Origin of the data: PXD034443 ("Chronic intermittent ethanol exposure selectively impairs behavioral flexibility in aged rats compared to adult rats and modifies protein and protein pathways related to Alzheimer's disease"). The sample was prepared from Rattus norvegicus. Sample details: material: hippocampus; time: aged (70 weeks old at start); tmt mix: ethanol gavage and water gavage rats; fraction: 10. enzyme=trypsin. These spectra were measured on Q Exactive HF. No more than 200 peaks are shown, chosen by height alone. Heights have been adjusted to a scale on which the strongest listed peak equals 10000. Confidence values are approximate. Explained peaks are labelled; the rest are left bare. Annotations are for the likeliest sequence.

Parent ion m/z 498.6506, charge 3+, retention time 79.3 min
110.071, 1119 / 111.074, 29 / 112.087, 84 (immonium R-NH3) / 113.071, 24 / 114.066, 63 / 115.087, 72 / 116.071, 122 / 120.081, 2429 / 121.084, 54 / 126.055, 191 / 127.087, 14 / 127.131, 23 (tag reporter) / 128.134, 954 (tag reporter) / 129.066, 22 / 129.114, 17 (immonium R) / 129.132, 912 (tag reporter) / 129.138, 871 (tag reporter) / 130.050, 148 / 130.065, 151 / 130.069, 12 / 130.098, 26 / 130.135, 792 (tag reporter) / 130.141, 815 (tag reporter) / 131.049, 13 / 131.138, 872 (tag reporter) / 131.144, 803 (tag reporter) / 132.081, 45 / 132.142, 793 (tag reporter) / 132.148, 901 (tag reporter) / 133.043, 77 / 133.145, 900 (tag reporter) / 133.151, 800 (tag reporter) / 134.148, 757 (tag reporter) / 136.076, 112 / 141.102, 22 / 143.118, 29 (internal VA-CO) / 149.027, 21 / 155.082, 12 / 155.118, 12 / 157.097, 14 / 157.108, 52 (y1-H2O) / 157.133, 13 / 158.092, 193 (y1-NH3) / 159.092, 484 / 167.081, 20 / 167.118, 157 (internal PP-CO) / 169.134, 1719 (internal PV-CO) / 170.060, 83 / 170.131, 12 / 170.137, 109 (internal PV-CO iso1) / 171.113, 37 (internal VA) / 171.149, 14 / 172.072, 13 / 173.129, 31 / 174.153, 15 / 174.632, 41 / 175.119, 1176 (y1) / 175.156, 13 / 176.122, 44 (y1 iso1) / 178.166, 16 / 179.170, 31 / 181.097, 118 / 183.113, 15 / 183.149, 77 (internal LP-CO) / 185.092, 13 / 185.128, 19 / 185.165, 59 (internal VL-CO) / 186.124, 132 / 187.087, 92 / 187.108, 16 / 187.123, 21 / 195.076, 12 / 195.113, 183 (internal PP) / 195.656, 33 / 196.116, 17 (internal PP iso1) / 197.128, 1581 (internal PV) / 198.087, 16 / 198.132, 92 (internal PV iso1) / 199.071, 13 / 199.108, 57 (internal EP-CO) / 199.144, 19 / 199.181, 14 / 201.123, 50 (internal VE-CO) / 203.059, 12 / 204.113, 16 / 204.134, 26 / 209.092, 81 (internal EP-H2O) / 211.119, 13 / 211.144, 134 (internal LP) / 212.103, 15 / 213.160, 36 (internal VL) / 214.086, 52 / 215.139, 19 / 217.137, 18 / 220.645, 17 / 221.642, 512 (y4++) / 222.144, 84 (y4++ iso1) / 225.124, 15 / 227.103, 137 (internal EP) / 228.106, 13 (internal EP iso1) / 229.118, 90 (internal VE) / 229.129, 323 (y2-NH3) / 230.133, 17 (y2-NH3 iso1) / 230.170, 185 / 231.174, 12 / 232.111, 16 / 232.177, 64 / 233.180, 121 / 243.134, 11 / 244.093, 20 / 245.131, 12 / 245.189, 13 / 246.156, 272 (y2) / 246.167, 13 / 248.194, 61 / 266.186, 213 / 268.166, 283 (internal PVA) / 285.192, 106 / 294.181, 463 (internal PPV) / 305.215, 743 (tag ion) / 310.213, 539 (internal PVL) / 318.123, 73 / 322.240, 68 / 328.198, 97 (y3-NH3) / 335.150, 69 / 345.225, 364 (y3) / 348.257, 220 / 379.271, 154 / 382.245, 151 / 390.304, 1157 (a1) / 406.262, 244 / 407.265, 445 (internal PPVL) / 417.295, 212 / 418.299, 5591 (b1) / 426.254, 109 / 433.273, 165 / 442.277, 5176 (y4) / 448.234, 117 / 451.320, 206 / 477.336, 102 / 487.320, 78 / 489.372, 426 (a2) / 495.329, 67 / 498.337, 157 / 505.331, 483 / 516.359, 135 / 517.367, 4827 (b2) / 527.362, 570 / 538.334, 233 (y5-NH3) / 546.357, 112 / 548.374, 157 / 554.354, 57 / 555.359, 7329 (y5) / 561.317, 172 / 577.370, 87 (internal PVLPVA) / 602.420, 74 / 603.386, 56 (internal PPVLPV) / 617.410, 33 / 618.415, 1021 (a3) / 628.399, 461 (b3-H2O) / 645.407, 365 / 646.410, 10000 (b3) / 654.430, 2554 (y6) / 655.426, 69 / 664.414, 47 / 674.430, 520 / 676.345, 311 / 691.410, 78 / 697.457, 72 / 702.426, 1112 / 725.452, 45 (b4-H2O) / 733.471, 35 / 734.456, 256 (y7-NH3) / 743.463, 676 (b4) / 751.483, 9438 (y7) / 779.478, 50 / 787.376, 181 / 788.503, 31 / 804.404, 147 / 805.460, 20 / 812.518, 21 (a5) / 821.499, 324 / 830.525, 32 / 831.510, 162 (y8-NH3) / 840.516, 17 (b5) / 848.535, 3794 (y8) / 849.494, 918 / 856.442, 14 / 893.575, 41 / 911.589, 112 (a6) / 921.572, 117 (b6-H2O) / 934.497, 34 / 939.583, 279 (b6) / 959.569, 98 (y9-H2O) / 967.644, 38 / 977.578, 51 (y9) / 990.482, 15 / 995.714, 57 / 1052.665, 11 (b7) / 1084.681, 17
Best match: (+304.21)-LVEPPVLPVAR (very strong)
Share of listed intensity explained: 83%
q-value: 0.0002
Protein match: RCG59981 (Elfn2, A6HSL8)
Species: Rattus norvegicus
Observed mass: 1492.930 Da
Order taken from the database: none